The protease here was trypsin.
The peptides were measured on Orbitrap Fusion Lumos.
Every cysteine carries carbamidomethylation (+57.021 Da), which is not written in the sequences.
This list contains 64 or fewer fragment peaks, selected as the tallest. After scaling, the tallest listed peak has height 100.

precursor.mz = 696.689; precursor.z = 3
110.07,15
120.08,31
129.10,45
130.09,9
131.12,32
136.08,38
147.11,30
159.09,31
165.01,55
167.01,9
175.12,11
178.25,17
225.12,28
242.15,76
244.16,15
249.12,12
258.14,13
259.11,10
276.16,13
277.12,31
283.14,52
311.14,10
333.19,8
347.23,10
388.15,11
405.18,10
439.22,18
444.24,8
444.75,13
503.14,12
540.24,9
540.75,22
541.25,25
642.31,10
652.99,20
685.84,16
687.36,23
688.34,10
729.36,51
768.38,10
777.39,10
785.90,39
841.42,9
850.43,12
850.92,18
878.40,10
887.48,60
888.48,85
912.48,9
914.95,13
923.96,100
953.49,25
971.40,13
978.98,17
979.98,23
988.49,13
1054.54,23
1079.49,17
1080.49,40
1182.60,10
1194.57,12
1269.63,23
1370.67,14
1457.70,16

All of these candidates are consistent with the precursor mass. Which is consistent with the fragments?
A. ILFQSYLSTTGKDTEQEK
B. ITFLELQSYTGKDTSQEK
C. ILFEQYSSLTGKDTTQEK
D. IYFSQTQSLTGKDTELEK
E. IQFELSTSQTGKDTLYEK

Option: E; peptide: IQFELSTSQTGKDTLYEK.

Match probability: 0.99
Interpreted peaks:
120.08	immonium F
129.10	y1-H2O
130.09	y1-NH3
136.08	immonium Y
147.11	y1
225.12	b2-NH3
242.15	b2
249.12	FE-CO internal
258.14	y2-H2O
259.11	FE-H2O internal
276.16	y2
277.12	FE internal
405.18	QFE internal
439.22	y3
685.84	y12++
729.36	y13++
768.38	y6
777.39	y14-NH3++
785.90	y14++
841.42	y15-H2O++
914.95	y16-H2O++
923.96	y16++
953.49	y8
978.98	y17-H2O++
1054.54	y9
1182.60	y10
1269.63	y11
1370.67	y12
1457.70	y13